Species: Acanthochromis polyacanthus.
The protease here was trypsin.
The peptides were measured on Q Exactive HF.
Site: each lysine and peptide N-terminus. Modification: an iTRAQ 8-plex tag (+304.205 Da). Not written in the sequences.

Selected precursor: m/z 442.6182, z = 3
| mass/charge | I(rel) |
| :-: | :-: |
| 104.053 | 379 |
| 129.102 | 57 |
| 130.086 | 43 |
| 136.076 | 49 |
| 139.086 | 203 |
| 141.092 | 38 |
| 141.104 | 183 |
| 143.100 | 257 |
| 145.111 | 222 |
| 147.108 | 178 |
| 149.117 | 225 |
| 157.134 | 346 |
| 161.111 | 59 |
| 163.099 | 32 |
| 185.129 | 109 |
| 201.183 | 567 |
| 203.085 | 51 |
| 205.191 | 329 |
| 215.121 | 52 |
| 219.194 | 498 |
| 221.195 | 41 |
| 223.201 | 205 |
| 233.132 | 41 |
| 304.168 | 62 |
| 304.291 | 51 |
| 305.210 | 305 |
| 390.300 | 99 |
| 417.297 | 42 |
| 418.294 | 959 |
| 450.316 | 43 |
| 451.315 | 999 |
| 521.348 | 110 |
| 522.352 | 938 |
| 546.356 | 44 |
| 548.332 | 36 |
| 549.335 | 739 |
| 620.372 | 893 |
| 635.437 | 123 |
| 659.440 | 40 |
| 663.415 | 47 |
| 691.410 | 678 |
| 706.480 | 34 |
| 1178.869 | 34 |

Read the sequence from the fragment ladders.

In neutral form, the 3+ precursor at m/z 442.6182 has a mass of 1324.833 Da.

From a start of water plus a proton (19.018), the y ions read from the C-terminal end:
y1 451.315: +432.297 = K(+304.21)
y2 522.352: +71.037 = A
y3 635.437: +113.085 = L/I
y4 706.480: +71.043 = A
What is left from the last y ion to MH+: 619.36 = a gap of unknown composition

b series, N-terminal residue first, counted from a proton (1.007):
b1 418.294: +417.287 = L/I with the terminal +304.21
b2 549.335: +131.041 = M
b3 620.372: +71.037 = A
b4 691.410: +71.038 = A
From the final b ion to the whole peptide (MH+ minus water): 616.42 = a gap of unknown composition

Result: IMAALAK, 1324.836 Da (calculated). The masses do not tell L from I, so that choice is not read from the ladders.

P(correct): 90%
Lower-ranked matches: IMAAIAK [5%]
What each peak is, taking the likeliest candidate:
- 104.053: imm(M)
- 157.134: internal AL-CO
- 185.129: internal AL
- 203.085: internal MA
- 305.210: whole tag
- 390.300: a1
- 418.294: b1
- 451.315: y1
- 522.352: y2
- 549.335: b2
- 620.372: b3
- 635.437: y3
- 663.415: a4
- 691.410: b4
- 706.480: y4